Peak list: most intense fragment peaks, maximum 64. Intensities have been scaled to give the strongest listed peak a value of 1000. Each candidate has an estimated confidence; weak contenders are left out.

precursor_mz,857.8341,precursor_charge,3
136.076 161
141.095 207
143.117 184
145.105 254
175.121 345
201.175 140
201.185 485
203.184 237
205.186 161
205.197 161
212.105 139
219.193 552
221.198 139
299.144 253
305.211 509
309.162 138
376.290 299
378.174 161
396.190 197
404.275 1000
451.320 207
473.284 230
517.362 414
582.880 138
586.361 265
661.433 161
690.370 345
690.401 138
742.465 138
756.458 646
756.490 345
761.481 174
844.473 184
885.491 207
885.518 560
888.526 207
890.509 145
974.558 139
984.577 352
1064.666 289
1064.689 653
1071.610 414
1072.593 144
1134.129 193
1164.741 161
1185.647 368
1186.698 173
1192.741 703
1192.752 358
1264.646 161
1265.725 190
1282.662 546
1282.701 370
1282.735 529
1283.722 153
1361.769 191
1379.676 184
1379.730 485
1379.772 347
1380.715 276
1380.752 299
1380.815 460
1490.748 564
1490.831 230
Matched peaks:
404.28 b1
1064.69 b4
756.46 y7
885.52 y8
305.21 whole tag
517.36 b2
1071.61 y10
1282.70 y12
1185.65 y11
1192.75 b5
984.58 y9
1379.77 y13
175.12 y1
690.37 y13²⁺
376.29 a1
586.36 y5
473.28 y4
1134.13 b16-NH3²⁺
1361.77 y13-H2O
Peptide candidates:
- (itraq8)-VLK(itraq8)DQPPNSVEGLLNALR [99%]
Formula: C100[13C]14H195N31[15N]2O33
Share of listed intensity explained: 41%
From protein: CYFIP related Rac1 interactor B (CYRIB, A0ABI7WMQ5)
Protein positions: 365-382
Species: Felis catus
Stretches of unproven order: K3-D4, G12-L13, N15-L17

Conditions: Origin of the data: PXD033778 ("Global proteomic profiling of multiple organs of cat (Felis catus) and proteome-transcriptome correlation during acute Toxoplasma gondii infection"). The biological material was derived from Felis catus. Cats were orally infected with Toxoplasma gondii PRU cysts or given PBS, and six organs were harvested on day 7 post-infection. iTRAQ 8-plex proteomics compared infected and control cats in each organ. Sample conditions: time: 7 days post-infection. Protease used: trypsin. Which instrument? TripleTOF 5600.